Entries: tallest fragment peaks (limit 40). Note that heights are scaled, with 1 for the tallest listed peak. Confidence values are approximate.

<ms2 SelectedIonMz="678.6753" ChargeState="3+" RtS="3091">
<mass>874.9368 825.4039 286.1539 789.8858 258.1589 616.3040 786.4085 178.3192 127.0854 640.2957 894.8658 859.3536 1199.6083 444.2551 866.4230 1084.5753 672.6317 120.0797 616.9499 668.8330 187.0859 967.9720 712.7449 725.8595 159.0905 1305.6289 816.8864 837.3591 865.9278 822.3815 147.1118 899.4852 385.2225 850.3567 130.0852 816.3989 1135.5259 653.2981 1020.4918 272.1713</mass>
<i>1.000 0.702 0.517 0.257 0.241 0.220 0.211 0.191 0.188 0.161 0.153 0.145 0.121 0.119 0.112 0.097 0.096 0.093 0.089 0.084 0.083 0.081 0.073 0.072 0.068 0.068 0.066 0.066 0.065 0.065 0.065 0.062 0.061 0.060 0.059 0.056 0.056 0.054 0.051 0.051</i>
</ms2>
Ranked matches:
1. VWVAGANHDGQLGLGDTAPR | 0.99
Modifications: none | Calculated monoisotopic mass: 2033.0079 Da | Precursor mass error: -1.9 ppm | Bond coverage: 14 of 19 | Source protein: Regulator of chromosome condensation, RCC1 (FGENESH: predicted gene_3.610, A0A0K3CBQ5) | Measured neutral mass: 2033.004 Da | Stretches of unproven order: G5-A6, G10-Q11, G15-D16, T17-A18, P19-R20
Fragment matches: imm. W = 159.0905; a2 = 258.1589; y2 = 272.1713; b2 = 286.1539; b3 = 385.2225; y4 = 444.2551; y6 = 616.3040; y13^2 = 668.8330; y14^2 = 725.8595; y8 = 786.4085; y16^2 = 789.8858; y17-H2O^2 = 816.3989; y17-NH3^2 = 816.8864; y17^2 = 825.4039; y18-H2O^2 = 865.9278; y18-NH3^2 = 866.4230; y18^2 = 874.9368; y9 = 899.4852; y19^2 = 967.9720; y11 = 1084.5753; b11 = 1135.5259; y12 = 1199.6083; b13 = 1305.6289

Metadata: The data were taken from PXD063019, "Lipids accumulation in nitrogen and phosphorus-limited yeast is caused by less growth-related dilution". The study covers Yarrowia lipolytica and Rhodotorula toruloides. Conditions of this sample: strain: IFO0880; material: cells; method: label-free data-dependent acquisition, Orbitrap Fusion Lumos. Digestion protease: trypsin. MS2 fragmentation method: HCD.